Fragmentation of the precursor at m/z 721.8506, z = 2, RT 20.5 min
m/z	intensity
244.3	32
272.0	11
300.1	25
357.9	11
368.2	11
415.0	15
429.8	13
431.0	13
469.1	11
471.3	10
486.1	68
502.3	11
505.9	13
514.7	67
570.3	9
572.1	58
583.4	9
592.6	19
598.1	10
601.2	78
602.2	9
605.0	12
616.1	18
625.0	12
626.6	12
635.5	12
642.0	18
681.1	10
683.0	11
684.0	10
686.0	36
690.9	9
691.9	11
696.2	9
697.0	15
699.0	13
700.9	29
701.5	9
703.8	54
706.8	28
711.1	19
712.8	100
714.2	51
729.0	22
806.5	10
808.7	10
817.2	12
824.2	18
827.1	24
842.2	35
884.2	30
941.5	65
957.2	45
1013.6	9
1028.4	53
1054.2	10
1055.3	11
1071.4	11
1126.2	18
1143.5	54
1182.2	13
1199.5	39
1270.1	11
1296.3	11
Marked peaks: 244.3 -> y2 +PK | 486.1 -> y4 +NK | 601.2 -> y5 +D | 714.2 -> y6 +L | 884.2 -> y8 +GI | 941.5 -> y9 +G | 471.3 -> y9++ | 1028.4 -> y10 +S | 514.7 -> y10++ | 1143.5 -> y11 +D | 572.1 -> y11++ | 686.0 -> y12++ +C[+125.0477] | 300.1 -> b2 +AC[+125.0477] | 415.0 -> b3 +D | 502.3 -> b4 +S | 616.1 -> b6 +GG | 729.0 -> b7 +I | 842.2 -> b8 +L | 957.2 -> b9 +D | 1071.4 -> b10 +N | 1199.5 -> b11 +K | 1296.3 -> b12 +P | 469.1 -> y4-NH3 | 696.2 -> y6-H2O | 598.1 -> b6-H2O | 711.1 -> b7-H2O | 824.2 -> b8-H2O | 1054.2 -> b10-NH3 | 272.0 -> a2 | 712.8 -> parent-H2O++ | 602.2 -> y5 13C
What it could be:
#1 AC[+125.0477]DSGGILDNKPK (almost certain, 99%)
Modified residues: N-ethylmaleimide on C2; Monoisotopic mass: 1441.6871 Da; Error: -0.3 ppm; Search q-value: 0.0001

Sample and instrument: The proteins underwent trypsin digestion. The peptide ions were fragmented by CID; the mass spectrometer was Orbitrap Fusion Lumos. MS2 resolution: low (0.5 m/z tolerance).